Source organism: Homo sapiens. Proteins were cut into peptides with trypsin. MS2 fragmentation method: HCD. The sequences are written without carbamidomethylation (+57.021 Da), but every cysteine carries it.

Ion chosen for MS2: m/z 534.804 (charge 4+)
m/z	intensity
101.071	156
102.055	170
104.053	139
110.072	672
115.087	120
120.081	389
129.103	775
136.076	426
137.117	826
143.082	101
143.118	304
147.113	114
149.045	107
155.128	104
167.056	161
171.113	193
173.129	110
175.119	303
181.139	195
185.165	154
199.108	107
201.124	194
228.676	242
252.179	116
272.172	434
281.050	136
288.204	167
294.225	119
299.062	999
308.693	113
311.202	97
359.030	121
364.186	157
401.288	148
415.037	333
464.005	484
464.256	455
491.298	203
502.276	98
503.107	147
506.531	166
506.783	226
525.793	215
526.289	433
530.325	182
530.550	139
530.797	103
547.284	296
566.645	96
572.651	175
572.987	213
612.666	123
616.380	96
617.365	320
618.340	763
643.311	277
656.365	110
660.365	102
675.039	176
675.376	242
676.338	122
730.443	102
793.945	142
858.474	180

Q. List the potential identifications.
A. LGIHEDSQNRKKLSELLR
Assignment confidence: 99%
Other contenders: none

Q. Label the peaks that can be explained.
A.
618.340	y(15)^3
110.072	imm(H)
464.005	y(15)^4
464.256	y(15)^4 13C
617.365	y(5)
143.118	a(2)
175.119	y(1)
675.376	y(17)^3 13C
506.783	y(17)^4 13C
572.987	y(14)^3 13C
491.298	y(12)^3
171.113	b(2)
530.325	y(4)
858.474	y(14)^2
675.039	y(17)^3
572.651	y(14)^3
102.055	imm(E)
288.204	y(2)
506.531	y(17)^4
101.071	imm(Q)
401.288	y(3)
793.945	y(13)^2
530.550	prec-NH3^4
530.797	prec-NH3^4 13C
730.443	y(6)